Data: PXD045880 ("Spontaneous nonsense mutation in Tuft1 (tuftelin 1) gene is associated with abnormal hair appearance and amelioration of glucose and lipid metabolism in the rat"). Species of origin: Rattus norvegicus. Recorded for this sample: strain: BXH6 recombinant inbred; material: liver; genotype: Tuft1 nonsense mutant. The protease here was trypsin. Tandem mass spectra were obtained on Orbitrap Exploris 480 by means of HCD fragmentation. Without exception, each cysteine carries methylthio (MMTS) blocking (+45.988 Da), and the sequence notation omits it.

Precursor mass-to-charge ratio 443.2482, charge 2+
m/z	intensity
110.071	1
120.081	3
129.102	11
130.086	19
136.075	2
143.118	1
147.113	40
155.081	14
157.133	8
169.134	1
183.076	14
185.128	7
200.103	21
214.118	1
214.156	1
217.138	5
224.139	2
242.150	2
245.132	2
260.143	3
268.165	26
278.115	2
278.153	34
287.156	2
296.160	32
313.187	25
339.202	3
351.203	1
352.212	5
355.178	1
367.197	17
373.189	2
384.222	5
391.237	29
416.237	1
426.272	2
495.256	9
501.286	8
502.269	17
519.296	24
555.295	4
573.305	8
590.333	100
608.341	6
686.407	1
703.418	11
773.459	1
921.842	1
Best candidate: [Gln->pyro-Glu]-QAIAQLMK
Conf.: confident
Modified residues: cyclisation to pyroglutamate on the N-terminus | Error: +3.2 ppm | Matched intensity: 96% | Bond coverage: 6 of 7 | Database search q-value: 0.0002 | Organism: Rattus norvegicus | Precursor neutral mass: 884.482 Da | Residues the ladder does not order: Q1-A2
What each peak is:
110.071	1	n/a
120.081	3	n/a
129.102	11	y1-H2O
130.086	19	y1-NH3
136.075	2	n/a
143.118	1	n/a
147.113	40	y1
155.081	14	a2
157.133	8	internal-AI-CO
169.134	1	n/a
183.076	14	b2
185.128	7	internal-AI
200.103	21	internal-AQ
214.118	1	n/a
214.156	1	internal-QL-CO
217.138	5	internal-LM-CO
224.139	2	n/a
242.150	2	internal-QL
245.132	2	internal-LM
260.143	3	y2-H2O
268.165	26	a3
278.115	2	n/a
278.153	34	y2
287.156	2	y5-NH3^2
296.160	32	b3
313.187	25	internal-IAQ
339.202	3	a4
351.203	1	n/a
352.212	5	y6^2
355.178	1	n/a
367.197	17	b4
373.189	2	internal-QLM
384.222	5	internal-AIAQ
391.237	29	y3
416.237	1	n/a
426.272	2	internal-IAQL
495.256	9	b5
501.286	8	y4-H2O
502.269	17	y4-NH3
519.296	24	y4
555.295	4	n/a
573.305	8	y5-NH3
590.333	100	y5
608.341	6	b6
686.407	1	n/a
703.418	11	y6
773.459	1	n/a
921.842	1	n/a